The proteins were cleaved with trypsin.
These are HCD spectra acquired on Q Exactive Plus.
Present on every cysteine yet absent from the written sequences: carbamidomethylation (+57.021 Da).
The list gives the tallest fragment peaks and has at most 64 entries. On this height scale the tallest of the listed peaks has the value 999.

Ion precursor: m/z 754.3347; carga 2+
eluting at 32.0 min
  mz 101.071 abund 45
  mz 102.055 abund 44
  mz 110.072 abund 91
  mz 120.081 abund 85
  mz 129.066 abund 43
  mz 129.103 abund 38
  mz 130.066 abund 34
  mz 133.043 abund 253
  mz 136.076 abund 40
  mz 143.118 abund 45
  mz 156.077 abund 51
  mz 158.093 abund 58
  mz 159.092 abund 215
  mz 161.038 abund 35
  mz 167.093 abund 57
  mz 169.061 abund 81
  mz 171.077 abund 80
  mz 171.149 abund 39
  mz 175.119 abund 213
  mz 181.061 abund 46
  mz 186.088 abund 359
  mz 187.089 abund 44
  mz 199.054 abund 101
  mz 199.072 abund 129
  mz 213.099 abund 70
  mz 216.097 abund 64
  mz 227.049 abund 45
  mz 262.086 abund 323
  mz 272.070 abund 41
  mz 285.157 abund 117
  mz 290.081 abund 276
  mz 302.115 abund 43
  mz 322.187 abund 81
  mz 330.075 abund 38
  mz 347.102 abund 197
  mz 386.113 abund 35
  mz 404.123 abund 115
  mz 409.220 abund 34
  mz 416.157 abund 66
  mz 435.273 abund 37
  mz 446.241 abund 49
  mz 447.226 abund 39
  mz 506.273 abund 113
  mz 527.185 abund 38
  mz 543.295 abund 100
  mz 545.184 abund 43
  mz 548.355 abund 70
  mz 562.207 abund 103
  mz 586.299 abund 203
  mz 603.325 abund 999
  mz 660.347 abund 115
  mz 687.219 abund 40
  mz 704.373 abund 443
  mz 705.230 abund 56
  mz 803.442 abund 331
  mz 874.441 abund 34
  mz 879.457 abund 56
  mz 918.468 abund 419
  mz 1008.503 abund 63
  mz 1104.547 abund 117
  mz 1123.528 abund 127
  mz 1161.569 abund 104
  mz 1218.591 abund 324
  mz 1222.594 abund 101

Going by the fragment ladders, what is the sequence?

Precursor (2+) at m/z 754.3347: neutral mass 1506.655 Da.

y ladder (C-terminus first), start = water + proton (19.018):
y1 175.119: +156.101 = R
y2 322.187: +147.068 = F
y3 409.220: +87.033 = S
y4 506.273: +97.053 = P
y5 603.325: +97.052 = P
y6 704.373: +101.048 = T
y7 803.442: +99.069 = V
y8 918.468: +115.026 = D
y9 1104.547: +186.079 = W
y10 1161.569: +57.022 = G
y11 1218.591: +57.022 = G
Remaining mass between the last y ion and MH+: 289.07 = a gap consistent with C(+57.02) + E

b ions read from the N-terminal end; the starting point is a proton (1.007):
b2 290.081: +289.074 = a gap consistent with C(+57.02) + E
b3 347.102: +57.021 = G
b4 404.123: +57.021 = G
b6 705.230: +301.107 = a gap consistent with D + W

Reading, N- to C-terminus: [289.074]GGWDVTPPSFR (unresolved stretches are given as masses).

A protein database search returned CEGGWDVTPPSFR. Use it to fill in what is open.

C[Carbamidomethyl]E accounts for the 289.074 gap (calc. 289.073).
Calculated mass 1506.656 Da; observed 1506.655 Da.

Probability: 99%
Annotation: [(102.055, "imm(E)"), (120.081, "imm(F)"), (133.043, "a1"), (158.093, "y1-NH3"), (159.092, "imm(W)"), (175.119, "y1"), (262.086, "a2"), (272.070, "b2-H2O"), (290.081, "b2"), (302.115, "internal-WD"), (322.187, "y2"), (347.102, "b3"), (386.113, "b4-H2O"), (404.123, "b4"), (409.220, "y3"), (416.157, "internal-GGWD"), (506.273, "y4"), (586.299, "y5-NH3"), (603.325, "y5"), (687.219, "b6-H2O"), (704.373, "y6"), (705.230, "b6"), (803.442, "y7"), (918.468, "y8"), (1104.547, "y9"), (1161.569, "y10"), (1218.591, "y11")]